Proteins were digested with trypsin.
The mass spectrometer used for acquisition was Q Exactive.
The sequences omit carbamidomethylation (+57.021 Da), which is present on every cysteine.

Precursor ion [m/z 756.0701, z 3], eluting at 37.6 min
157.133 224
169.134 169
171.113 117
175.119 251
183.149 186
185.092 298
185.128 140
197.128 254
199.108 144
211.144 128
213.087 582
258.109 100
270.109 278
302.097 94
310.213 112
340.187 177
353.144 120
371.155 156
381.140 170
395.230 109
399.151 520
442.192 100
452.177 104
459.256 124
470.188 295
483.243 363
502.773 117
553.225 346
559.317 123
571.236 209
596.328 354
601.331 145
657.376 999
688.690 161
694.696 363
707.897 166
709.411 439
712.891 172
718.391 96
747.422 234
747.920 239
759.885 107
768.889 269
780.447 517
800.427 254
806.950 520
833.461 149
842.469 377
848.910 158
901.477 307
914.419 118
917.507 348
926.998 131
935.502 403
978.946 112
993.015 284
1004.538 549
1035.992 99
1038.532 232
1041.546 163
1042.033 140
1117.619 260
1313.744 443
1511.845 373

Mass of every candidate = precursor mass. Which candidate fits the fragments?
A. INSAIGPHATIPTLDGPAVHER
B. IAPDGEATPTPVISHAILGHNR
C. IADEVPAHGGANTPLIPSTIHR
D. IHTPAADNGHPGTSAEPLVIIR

B

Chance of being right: 0.99
Matched peaks:
  657.38 y(12)^2+
  213.09 int(PD)
  1004.54 y(9)
  806.95 y(15)^2+
  399.15 int(PDGE)
  780.45 y(7)
  1313.74 y(12)
  709.41 y(6)
  935.50 y(18)^2+
  842.47 y(16)^2+
  1511.85 y(14)
  483.24 y(4)
  694.70 y(20)^3+
  596.33 y(5)
  917.51 y(8)
  185.09 int(PD-28)
  470.19 int(PDGEA)
  993.02 y(19)^2+
  270.11 int(PDG)
  1117.62 y(10)
  197.13 int(PV)
  175.12 y(1)
  747.92 y(14)-17^2+
  747.42 y(14)-18^2+
  157.13 a(2)
  571.24 int(PDGEAT)
  169.13 int(PV-28)
  707.90 y(13)^2+
  1041.55 y(20)^2+
  833.46 y(16)-18^2+
  199.11 int(TP)
  185.13 b(2)
  459.26 y(8)^2+
  559.32 y(10)^2+
  171.11 int(LG)
  502.77 y(9)^2+
  310.21 int(PVI)
  395.23 int(PTPV)
  258.11 int(GEA)
  302.10 int(DGE)